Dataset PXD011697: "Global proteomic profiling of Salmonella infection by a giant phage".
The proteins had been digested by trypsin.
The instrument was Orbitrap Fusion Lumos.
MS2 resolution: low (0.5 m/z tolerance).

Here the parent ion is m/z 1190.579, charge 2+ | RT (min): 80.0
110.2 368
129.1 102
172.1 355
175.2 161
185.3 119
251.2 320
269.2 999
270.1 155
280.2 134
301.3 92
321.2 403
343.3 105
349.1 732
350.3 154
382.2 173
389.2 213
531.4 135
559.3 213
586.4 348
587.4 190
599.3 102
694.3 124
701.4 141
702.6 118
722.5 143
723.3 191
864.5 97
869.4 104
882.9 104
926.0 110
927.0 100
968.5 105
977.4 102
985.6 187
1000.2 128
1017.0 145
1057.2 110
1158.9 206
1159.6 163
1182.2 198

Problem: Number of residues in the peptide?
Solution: Peptide length = 22 residues.

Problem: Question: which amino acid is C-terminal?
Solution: Leucine or isoleucine, i.e. L/I.

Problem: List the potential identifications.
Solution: GPGHPLYM(+15.99)TGPAAHIYDGFIHL
Confidence: very high, 99%

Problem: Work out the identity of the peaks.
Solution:
- y2, 269.2
- b4, 349.1
- a4, 321.2
- imm(H), 110.2
- y5, 586.4
- y2-H2O, 251.2
- b6, 559.3
- y3, 382.2
- b4 iso1, 350.3
- y18^2+, 1017.0
- y6, 701.4
- a7, 694.3
- b8, 869.4
- y8, 977.4
- y7, 864.5

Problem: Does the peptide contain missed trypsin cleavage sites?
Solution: There are none.

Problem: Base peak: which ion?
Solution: The signal at m/z 269.2 corresponds to y2, namely the last 2 residues (HL), charge 1+.